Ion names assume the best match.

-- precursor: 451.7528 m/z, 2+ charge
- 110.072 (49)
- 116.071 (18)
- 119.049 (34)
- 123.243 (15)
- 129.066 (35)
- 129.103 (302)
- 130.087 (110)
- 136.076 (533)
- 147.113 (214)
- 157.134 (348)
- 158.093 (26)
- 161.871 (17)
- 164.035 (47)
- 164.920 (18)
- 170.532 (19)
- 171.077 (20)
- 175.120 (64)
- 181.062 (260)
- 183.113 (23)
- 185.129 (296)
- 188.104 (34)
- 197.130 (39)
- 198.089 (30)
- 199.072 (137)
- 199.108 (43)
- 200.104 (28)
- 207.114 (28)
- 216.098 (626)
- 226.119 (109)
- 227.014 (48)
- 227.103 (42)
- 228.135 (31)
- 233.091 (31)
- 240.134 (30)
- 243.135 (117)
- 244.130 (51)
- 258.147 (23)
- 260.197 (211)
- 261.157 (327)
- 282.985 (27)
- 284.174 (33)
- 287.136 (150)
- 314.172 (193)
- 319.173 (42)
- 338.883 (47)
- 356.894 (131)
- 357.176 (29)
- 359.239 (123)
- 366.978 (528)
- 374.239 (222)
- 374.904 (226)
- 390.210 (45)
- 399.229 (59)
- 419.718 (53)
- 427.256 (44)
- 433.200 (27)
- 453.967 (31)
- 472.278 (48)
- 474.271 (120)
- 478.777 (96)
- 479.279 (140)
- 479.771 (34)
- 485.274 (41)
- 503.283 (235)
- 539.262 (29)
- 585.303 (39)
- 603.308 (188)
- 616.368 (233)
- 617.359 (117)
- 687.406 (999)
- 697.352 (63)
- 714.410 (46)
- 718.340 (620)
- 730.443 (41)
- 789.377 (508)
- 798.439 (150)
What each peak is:
- 129.10: y(1)-18
- 130.09: y(1)-17
- 147.11: y(1)
- 188.10: a(2)
- 198.09: b(2)-18
- 199.07: b(2)-17
- 216.10: b(2)
- 244.13: y(2)-17
- 261.16: y(2)
- 287.14: b(3)
- 314.17: internal ALE
- 357.18: internal ELN
- 374.24: y(3)
- 399.23: y(7)-18^2+
- 427.26: internal ALEL
- 485.27: y(4)-18
- 503.28: y(4)
- 616.37: y(5)
- 687.41: y(6)
- 798.44: y(7)-17
Best hit: SQALELNK [99%]
Modified residues: none
Formula: C38H67N11O14
Monoisotopic mass: 901.4869 Da
Precursor mass error: +4.6 ppm
Matched intensity: 41%
Taxon: Homo sapiens
Residues the ladder does not order: S1-Q2
Probable co-eluting peptide: IADEDALR (2+, m/z 451.73): y(1) 175.12, b(2) 185.13, y(3) 359.24, y(4) 474.27, y(5) 603.31, y(6) 718.34, y(7) 789.38

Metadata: Sample: Homo sapiens. Digestion was done with trypsin. Peptide fragmentation: HCD.